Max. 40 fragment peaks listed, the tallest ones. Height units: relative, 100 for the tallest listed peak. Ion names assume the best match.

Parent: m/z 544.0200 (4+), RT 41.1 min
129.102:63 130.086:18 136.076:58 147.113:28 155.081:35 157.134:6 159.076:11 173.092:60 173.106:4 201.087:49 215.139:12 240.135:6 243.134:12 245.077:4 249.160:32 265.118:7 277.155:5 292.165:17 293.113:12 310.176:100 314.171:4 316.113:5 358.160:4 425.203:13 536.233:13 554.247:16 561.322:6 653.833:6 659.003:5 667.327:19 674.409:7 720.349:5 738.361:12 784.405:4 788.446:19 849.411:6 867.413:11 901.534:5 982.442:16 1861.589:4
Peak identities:
  147.113 y1+
  310.176 y2+
  425.203 y3+
  554.247 y4+
  667.327 y5+
  738.361 y6+
  867.413 y7+
  982.442 y8+
  720.349 y12++
  784.405 y13++
  201.087 b2+
  314.171 b3+
  653.833 b11++
  129.102 y1-H2O+
  130.086 y1-NH3+
  292.165 y2-H2O+
  536.233 y4-H2O+
  849.411 y7-H2O+
  173.092 a2+
  215.139 internal-EL-CO
  243.134 internal-EL
  245.077 internal-DE
  249.160 internal-LY-CO
  265.118 internal-YE-CO
  277.155 internal-LY
  293.113 internal-YE
  316.113 internal-DEA
  358.160 internal-LDE
  136.076 immonium Y
Best hit: AELYEKTDKLDEALEDYK
Confidence: secure, 99%
Calculated mass: 2172.0474 Da; Error: +1.6 ppm; Matched intensity: 85%; Bond coverage: 12 of 17; Measured neutral mass: 2172.051 Da; Order taken from the database: A1-E2, Y4-E5, T7-L10

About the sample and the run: Organism: Homo sapiens. The protease used was trypsin. Precursor fragmentation: HCD.